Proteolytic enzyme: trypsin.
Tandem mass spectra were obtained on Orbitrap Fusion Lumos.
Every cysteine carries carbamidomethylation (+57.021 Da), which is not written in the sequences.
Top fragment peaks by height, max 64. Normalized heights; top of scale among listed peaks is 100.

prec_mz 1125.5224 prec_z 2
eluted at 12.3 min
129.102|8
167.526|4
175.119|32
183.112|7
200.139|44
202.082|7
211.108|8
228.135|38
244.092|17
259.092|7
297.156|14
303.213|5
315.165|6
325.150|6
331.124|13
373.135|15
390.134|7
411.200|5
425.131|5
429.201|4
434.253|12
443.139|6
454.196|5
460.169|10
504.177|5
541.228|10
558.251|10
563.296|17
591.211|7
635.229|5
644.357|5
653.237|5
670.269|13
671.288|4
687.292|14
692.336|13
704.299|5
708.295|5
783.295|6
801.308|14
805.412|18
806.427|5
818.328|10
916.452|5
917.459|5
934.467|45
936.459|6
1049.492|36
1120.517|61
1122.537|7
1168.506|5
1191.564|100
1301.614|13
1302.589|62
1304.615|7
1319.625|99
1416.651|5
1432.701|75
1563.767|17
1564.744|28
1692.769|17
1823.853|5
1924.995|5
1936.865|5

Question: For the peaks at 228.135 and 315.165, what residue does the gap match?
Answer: A difference of 87.030 is observed; it matches serine (S), residue mass 87.032.

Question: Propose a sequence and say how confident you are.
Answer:
* NLSNEEMIQAADELEEMKR, 99%

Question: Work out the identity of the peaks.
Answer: y1 = 175.119; a2 = 200.139; internal SN = 202.082; b2-NH3 = 211.108; b2 = 228.135; internal NE = 244.092; internal EE = 259.092; b3-H2O = 297.156; y2 = 303.213; b3 = 315.165; internal SNE = 331.124; internal NEE = 373.135; internal EEM = 390.134; b4-H2O = 411.200; y3 = 434.253; internal SNEE = 460.169; internal NEEM = 504.177; b5-NH3 = 541.228; b5 = 558.251; y4 = 563.296; b6-NH3 = 670.269; b6 = 687.292; y5 = 692.336; b7-NH3 = 801.308; y6 = 805.412; b7 = 818.328; y7-H2O = 916.452; y7-H2O isotope = 917.459; y7 = 934.467; y8 = 1049.492; y9 = 1120.517; y10 = 1191.564; y11-H2O = 1301.614; y11-NH3 = 1302.589; y11 = 1319.625; y12 = 1432.701; y13 = 1563.767; y14 = 1692.769

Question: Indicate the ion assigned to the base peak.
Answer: The signal at m/z 1191.564 corresponds to y10, namely the last 10 residues (AADELEEMKR), charge 1+.